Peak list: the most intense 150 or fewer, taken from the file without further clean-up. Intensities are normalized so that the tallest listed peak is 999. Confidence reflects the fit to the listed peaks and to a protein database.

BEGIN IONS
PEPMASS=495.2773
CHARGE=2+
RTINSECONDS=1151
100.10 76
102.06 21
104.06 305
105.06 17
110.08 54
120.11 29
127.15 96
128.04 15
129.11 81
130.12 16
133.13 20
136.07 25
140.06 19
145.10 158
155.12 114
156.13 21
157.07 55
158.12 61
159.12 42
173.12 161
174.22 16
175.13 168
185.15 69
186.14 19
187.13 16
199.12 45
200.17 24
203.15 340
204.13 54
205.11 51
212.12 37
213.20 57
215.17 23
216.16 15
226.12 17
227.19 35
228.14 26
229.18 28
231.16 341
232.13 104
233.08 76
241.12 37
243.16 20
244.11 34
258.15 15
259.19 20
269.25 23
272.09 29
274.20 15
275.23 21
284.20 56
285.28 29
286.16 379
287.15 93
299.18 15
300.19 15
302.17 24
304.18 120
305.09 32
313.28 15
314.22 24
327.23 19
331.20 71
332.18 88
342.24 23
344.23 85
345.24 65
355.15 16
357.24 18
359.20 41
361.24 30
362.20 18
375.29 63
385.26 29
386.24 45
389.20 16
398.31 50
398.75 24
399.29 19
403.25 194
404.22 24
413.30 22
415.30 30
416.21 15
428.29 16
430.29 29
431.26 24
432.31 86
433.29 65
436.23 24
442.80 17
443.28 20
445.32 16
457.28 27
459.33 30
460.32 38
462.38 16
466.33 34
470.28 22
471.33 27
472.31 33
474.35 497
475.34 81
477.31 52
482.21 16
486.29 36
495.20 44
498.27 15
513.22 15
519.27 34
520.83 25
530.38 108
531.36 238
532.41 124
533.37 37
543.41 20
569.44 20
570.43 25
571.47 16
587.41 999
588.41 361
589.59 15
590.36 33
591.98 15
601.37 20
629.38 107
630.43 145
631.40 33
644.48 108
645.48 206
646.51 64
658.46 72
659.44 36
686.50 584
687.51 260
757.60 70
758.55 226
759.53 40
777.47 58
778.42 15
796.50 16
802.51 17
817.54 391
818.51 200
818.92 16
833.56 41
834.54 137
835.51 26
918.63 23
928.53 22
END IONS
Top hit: ATMVLAVER
Probability: 99%
Theoretical neutral mass: 988.5376 Da
Intensity explained: 45%
Bonds covered: 6 of 8
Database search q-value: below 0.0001
Protein: Glutamate dehydrogenase (Nmar_1312, A9A2G9)
Stretches of unproven order: A6-E8
Fragment assignments:
y1	175.13
y4	474.35
y5	587.41
y6	686.50
y7	817.54
y8	918.63
b2	173.12
y1-NH3	158.12
y4-NH3	457.28
b2-H2O	155.12
b3-H2O	286.16
a2	145.10
y2 or b3	304.18
y3 or b4	403.25
M immonium	104.06
y4 M+1	475.34
y5 M+1	588.41
y6 M+1	687.51
y7 M+1	818.51

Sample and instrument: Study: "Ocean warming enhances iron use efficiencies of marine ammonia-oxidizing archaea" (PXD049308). Sample: Nitrosopumilus maritimus SCM1. The enzyme used for digestion was trypsin. The experiment used Orbitrap Fusion as its mass spectrometer. Fragment tolerance: 0.5 m/z.